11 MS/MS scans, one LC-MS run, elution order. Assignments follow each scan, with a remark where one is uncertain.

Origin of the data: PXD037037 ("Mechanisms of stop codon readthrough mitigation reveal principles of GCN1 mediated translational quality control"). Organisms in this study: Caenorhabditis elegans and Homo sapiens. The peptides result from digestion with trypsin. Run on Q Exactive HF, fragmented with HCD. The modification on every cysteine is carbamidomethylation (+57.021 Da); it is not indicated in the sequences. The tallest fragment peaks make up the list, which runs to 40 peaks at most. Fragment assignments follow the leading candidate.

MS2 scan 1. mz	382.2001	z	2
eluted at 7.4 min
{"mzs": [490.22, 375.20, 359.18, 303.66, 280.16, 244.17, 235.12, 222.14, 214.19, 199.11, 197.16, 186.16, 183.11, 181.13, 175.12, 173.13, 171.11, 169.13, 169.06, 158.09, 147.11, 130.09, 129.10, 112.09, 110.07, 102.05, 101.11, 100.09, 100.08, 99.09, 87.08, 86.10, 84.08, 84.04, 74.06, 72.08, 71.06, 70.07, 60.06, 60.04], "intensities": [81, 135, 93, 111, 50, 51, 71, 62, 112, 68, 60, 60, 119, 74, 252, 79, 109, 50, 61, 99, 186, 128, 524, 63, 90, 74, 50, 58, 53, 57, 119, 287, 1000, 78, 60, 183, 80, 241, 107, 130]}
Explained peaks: y1 = 175.12, b2 = 171.11, b4 = 359.18, b5 = 490.22, y1-17 = 158.09, Imm-V = 72.08, Imm-R-17 = 112.09
Leading candidate: VAGMMVR - tentative, 55%

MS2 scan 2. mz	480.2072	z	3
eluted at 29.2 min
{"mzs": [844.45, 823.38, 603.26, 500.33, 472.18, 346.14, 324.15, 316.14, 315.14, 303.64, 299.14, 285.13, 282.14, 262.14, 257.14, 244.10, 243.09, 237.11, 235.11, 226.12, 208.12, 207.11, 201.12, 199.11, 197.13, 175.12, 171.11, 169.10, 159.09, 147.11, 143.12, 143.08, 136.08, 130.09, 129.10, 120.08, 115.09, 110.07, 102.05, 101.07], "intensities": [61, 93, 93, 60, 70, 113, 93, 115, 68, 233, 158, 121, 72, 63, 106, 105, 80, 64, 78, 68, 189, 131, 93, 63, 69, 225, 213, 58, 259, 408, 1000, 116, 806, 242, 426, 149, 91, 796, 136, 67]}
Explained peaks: -
Leading candidate: unknown

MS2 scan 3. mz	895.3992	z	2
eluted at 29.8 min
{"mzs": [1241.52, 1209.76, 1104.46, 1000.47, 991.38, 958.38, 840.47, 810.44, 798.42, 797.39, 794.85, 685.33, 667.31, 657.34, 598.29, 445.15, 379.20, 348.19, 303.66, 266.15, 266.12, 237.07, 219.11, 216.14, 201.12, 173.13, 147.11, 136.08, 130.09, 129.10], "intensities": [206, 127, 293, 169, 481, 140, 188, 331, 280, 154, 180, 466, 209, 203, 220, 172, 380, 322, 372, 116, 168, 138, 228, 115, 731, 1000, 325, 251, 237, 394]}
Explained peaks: -
Leading candidate: none found

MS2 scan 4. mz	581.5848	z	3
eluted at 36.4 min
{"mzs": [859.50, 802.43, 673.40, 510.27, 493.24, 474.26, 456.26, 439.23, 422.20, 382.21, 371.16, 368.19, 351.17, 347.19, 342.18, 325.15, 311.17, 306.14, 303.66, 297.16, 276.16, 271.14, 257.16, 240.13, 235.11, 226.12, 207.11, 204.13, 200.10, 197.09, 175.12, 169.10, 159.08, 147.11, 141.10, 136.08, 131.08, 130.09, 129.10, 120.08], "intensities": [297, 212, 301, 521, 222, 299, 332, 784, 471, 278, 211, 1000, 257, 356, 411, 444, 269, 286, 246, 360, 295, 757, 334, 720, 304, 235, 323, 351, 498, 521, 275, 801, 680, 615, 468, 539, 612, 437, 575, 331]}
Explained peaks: -
Leading candidate: none found

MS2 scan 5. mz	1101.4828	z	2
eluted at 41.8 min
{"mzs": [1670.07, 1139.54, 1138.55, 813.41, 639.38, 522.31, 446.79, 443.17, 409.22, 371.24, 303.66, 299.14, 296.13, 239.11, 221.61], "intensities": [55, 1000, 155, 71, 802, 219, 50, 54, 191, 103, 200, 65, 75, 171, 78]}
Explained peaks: -
Leading candidate: unidentified

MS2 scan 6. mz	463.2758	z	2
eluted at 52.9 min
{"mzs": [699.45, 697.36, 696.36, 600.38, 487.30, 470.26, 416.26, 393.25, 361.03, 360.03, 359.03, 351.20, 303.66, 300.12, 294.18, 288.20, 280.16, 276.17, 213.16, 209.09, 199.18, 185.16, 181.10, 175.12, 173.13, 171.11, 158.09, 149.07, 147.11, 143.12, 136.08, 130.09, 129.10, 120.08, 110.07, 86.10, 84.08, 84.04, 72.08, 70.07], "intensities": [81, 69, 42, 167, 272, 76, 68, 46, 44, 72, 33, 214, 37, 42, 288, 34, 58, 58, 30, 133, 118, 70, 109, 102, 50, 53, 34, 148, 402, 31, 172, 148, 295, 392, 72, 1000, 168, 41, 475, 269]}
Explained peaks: y1 = 175.12, y2 = 288.20, y3 = 416.26, y4 = 487.30, y5 = 600.38, y6 = 699.45, y1-17 = 158.09, b2-18 = 209.09, int VL-28 = 185.16, int VL = 213.16, Imm-P = 70.07, Imm-V = 72.08, Imm-E-18 = 84.04, Imm-L/I = 86.10
Leading candidate: EPVLAQLR - fairly confident, 95%

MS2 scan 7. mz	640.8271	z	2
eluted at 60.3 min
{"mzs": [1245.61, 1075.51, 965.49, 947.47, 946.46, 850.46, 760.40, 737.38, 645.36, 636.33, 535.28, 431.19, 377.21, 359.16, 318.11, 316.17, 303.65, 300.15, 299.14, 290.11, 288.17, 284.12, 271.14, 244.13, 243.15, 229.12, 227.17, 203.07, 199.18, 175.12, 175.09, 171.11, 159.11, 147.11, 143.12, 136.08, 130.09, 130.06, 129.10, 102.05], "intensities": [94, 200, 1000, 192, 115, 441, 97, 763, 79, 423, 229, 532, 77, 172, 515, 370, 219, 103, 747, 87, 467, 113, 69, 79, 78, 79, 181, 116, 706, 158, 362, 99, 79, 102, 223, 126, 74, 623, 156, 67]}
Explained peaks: -
Leading candidate: unknown

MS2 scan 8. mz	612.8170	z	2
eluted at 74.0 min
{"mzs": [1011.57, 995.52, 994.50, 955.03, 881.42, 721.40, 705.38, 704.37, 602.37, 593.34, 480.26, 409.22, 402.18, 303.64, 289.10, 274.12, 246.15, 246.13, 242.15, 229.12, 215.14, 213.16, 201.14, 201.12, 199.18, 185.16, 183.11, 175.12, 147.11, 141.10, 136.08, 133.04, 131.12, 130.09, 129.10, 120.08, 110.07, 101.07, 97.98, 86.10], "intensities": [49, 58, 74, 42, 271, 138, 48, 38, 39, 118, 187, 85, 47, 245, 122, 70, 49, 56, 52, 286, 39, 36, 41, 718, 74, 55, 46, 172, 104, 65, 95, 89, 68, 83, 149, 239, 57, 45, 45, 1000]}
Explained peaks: -
Leading candidate: not identified

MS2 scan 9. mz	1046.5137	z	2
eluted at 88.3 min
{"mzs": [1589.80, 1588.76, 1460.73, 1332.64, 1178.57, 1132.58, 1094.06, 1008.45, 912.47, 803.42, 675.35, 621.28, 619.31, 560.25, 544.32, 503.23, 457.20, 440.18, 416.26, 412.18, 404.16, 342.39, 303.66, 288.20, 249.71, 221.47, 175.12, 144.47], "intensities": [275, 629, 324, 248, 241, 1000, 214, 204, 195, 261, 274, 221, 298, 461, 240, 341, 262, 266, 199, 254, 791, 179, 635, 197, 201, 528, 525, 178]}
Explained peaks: -
Leading candidate: no reliable match

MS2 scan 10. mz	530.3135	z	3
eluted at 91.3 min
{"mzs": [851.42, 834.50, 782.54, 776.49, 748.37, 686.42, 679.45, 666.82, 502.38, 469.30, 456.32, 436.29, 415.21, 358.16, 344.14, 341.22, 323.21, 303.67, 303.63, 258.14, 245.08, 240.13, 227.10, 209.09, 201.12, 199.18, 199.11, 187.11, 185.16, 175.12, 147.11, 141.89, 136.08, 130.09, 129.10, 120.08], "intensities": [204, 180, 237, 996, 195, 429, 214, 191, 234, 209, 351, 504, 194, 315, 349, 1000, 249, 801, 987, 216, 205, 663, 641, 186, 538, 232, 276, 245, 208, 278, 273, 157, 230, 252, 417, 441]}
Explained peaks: y1 = 147.11, y3 = 341.22, y4 = 469.30, y6 = 679.45, y7 = 776.49, b3 = 258.14, y1-18 = 129.10, y1-17 = 130.09, y3-18 = 323.21, b3-18 = 240.13, int EDV = 344.14, int LED = 358.16, int PPIK = 436.29
Leading candidate: GSLLEDVVPPIKPPK - fairly confident, 90%

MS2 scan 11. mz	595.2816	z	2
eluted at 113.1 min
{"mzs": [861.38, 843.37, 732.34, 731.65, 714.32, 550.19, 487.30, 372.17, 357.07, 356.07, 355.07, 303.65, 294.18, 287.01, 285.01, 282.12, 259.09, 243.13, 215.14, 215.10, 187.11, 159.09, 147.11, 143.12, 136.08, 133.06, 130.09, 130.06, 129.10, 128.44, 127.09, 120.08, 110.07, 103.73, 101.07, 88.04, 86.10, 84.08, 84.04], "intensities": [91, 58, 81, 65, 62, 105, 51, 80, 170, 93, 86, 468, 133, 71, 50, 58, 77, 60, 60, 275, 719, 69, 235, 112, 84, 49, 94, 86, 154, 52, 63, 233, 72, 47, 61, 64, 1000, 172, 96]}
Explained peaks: -
Leading candidate: unassigned